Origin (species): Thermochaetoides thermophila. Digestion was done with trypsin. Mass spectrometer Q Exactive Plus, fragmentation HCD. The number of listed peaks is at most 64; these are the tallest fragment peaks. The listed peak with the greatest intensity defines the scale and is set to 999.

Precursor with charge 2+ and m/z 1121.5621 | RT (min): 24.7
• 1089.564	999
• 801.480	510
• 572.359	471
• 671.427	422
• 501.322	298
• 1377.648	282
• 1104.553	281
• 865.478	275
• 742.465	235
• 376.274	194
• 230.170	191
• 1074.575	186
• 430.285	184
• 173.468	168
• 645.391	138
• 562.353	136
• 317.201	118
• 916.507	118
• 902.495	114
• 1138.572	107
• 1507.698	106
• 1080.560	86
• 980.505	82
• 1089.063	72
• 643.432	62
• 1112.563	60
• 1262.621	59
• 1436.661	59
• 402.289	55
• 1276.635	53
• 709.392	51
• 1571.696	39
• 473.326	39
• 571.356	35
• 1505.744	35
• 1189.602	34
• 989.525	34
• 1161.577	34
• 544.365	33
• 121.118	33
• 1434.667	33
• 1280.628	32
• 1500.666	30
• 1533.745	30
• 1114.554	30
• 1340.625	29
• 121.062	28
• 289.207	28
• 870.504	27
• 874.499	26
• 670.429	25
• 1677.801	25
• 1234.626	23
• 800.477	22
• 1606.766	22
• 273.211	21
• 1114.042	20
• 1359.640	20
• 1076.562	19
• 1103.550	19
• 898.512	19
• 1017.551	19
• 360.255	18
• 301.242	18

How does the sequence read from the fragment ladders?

Precursor m/z 1121.5621 at 2+ works out to 2241.110 Da neutral mass.

Take water plus a proton (19.018) as the start and read the y series from the C-terminus:
y1 376.274: +357.256 = K(+229.16)
y2 562.353: +186.079 = W
y3 709.392: +147.039 = M(+15.99)
y ion 865.478: +156.086 = possibly R, or G + V
y ion 980.505: +115.027 = perhaps D
y ion 1138.572: +158.067 = possibly A + S, or G + T
y ion 1340.625: +202.053 = possibly D + S
y ion 1500.666: +160.041 = C(+57.02)
y ion 1571.696: +71.030 = A
Intact peptide (MH+) less the final y ion: 670.42 = residues not identified by this step

b ladder from the N-terminus, baseline proton = 1.007:
b1 317.201: +316.194 = S with the terminal +229.16
b2 430.285: +113.084 = L/I
b3 501.322: +71.037 = A
b4 572.359: +71.037 = A
b5 671.427: +99.068 = V
b6 742.465: +71.038 = A
b7 902.495: +160.030 = C(+57.02)
b8 989.525: +87.030 = S
b9 1104.553: +115.028 = D
b10 1161.577: +57.024 = G
b11 1262.621: +101.044 = T
b12 1377.648: +115.027 = perhaps D
b13 1434.667: +57.019 = G
b14 1533.745: +99.078 = V
The last b ion falls 690.36 short of MH+ minus water, which corresponds to residues not identified by this step

Together the steps give (tmt)-SLAAVAC(cam)SDGT[gap 115.027]GVM(ox)WK(tmt), with each open stretch written as its mass. L stands for leucine or isoleucine, which have the same mass.

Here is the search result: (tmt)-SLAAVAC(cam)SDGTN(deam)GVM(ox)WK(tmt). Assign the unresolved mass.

115.027: N(deam), 115.027 by calculation
Total: 2241.118 Da calculated, 2241.110 Da from the precursor.

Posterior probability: 99%
Explained peaks: 230.170: intact tag | 289.207: a1+ | 317.201: b1+ | 376.274: y1+ | 402.289: a2+ | 430.285: b2+ | 473.326: a3+ | 501.322: b3+ | 544.365: a4+ | 562.353: y2+ | 572.359: b4+ | 643.432: a5+ | 645.391: y3-CH4SO+ | 671.427: b5+ | 709.392: y3+ | 742.465: b6+ | 801.480: y5-CH4SO+ | 865.478: y5+ | 874.499: a7+ | 902.495: b7+ | 916.507: y6-CH4SO+ | 980.505: y6+ | 989.525: b8+ | 1017.551: y7-CH4SO+ | 1074.575: y8-CH4SO+ | 1076.562: a9+ | 1089.564: precursor-CH4SO++ | 1104.553: b9+ | 1112.563: precursor-H2O++ | 1138.572: y8+ | 1161.577: b10+ | 1189.602: y9-CH4SO+ | 1234.626: a11+ | 1262.621: b11+ | 1276.635: y10-CH4SO+ | 1340.625: y10+ | 1359.640: b12-H2O+ | 1377.648: b12+ | 1434.667: b13+ | 1436.661: y11-CH4SO+ | 1500.666: y11+ | 1505.744: a14+ | 1507.698: y12-CH4SO+ | 1533.745: b14+ | 1571.696: y12+ | 1606.766: y13-CH4SO+ | 1677.801: y14-CH4SO+